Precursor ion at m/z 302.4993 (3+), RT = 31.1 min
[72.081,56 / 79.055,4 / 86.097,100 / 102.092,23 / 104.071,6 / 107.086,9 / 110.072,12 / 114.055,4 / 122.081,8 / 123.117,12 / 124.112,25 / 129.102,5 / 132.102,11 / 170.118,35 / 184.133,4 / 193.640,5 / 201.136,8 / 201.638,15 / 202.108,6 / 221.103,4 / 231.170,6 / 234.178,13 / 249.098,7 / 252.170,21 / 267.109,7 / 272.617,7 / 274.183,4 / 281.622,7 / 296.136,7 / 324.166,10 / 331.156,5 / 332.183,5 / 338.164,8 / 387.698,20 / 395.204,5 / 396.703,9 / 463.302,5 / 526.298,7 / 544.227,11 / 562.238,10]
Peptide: LEHSAHVL
Chance of being right: 99%
Other possibilities: n/a
Modifications: none
Chemical formula: C40H64N12O12
Monoisotopic mass: 904.4767 Da
Precursor mass error: -0.7 ppm
Intensity explained: 49%
Cleavages seen: 5 of 7
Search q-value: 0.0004
Protein match: Poly [ADP-ribose] polymerase 1 (PARP1, P09874)
Position in protein: 539-546
Protein's organism: Homo sapiens
Observed mass: 904.476 Da
Marked peaks: 72.081 (immonium V), 86.097 (immonium L/I), 110.072 (immonium H), 132.102 (y1), 231.170 (y2), 249.098 (int EH-H2O), 267.109 (int EH), 296.136 (int HSA), 332.183 (y6^2), 338.164 (b6^2), 387.698 (b7^2), 395.204 (int SAHV), 396.703 (y7^2), 526.298 (y5)

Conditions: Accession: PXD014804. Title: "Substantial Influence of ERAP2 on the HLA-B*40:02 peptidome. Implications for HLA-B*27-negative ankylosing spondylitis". Species: Homo sapiens. Proteolytic digestion was not part of the sample preparation. Setup: Q Exactive, HCD.